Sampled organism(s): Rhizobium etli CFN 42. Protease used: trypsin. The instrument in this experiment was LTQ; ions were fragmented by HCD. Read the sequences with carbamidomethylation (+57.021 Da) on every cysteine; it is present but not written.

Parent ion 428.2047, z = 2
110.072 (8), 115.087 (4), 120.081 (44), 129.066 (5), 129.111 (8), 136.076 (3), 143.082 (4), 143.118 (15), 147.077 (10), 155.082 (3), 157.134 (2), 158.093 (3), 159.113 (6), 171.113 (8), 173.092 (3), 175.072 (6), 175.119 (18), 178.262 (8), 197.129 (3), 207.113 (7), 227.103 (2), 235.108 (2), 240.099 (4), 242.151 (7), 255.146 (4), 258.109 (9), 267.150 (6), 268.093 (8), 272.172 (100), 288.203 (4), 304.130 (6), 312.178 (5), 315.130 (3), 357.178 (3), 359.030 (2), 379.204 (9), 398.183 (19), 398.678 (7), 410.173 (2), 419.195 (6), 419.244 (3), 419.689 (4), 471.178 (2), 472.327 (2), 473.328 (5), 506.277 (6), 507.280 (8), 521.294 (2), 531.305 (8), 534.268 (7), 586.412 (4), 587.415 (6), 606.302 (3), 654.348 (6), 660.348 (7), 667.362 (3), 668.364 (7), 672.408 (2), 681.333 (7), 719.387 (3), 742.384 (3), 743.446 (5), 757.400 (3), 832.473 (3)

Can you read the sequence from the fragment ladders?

The precursor at m/z 428.2047 with charge 2+ has a neutral mass of 854.395 Da.

Series: y; read from: C-terminus; start: water plus a proton (19.018):
y1 175.119: +156.101 = R
y2 272.172: +97.053 = P
y4 534.268: +262.096 = a gap (could be D + F, or M + M, in either order)
y5 681.333: +147.065 = F
Subtract the last y ion from the whole peptide (MH+): 174.07 = a gap consistent with S + S

From these steps alone: [174.07 Da]F[262.096 Da]PR.

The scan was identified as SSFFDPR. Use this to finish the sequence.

Gap 174.07 -> SS (174.064)
Gap 262.096 -> FD (262.095)
Whole peptide: calculated 854.392 Da, measured 854.395.

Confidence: 0.95
Assigned peaks: imm(F) = 120.081 | a2 = 147.077 | y1-17 = 158.093 | b2 = 175.072 | y1 = 175.119 | int(SF-28) = 207.113 | int(SF) = 235.108 | y2-17 = 255.146 | y2 = 272.172 | b3-18 = 304.130 | int(FFD) = 410.173 | p-18^2+ = 419.195 | p-17^2+ = 419.689 | y4 = 534.268 | y5 = 681.333